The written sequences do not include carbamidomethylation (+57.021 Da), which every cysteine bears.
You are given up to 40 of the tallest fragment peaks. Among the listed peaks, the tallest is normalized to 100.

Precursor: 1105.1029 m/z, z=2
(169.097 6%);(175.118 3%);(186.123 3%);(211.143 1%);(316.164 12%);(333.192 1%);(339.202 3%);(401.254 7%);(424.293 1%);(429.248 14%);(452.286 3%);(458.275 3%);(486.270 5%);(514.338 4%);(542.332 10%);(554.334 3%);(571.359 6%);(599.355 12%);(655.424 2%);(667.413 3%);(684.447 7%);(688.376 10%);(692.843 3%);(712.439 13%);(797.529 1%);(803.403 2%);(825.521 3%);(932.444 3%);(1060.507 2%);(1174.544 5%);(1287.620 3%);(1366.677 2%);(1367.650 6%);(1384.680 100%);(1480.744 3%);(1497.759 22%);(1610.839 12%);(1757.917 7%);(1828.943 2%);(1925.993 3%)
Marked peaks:
y12	1384.680
y13	1497.759
int LPAF	429.248
b7	712.439
b6	599.355
int PAF	316.164
y14	1610.839
y6	688.376
int PAFLL	542.332
y15	1757.917
a7	684.447
y12-NH3	1367.650
int PA	169.097
a6	571.359
y10	1174.544
y11	1287.620
y1	175.118
y12(2+)	692.843
y17	1925.993
b8	825.521
y8	932.444
y13-NH3	1480.744
b5	452.286
int GLPA	339.202
y16	1828.943
y7	803.403
y9	1060.507
y12-H2O	1366.677
a8	797.529
int LP	211.143
a5	424.293
Leading candidate: LGLPAFLLPLNQEDNTNLAR
Assignment confidence: high, 99%
PTMs: none | Intensity explained: 90% | Bond coverage: 13 of 19 | Species: Mus musculus | Specificity: one end was not made by the enzyme | Order not shown by the fragments: L1-L3, N15-A19

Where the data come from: Species of origin: Mus musculus. Sample details: strain: Pkd1 flox/flox; Pax8rtTA; TetOCre; material: primary kidney cell culture; extract: anti-Anks3 immunoprecipitate, 75 kDa gel band. Proteins were cut into peptides with trypsin. These spectra were measured on Q Exactive Plus.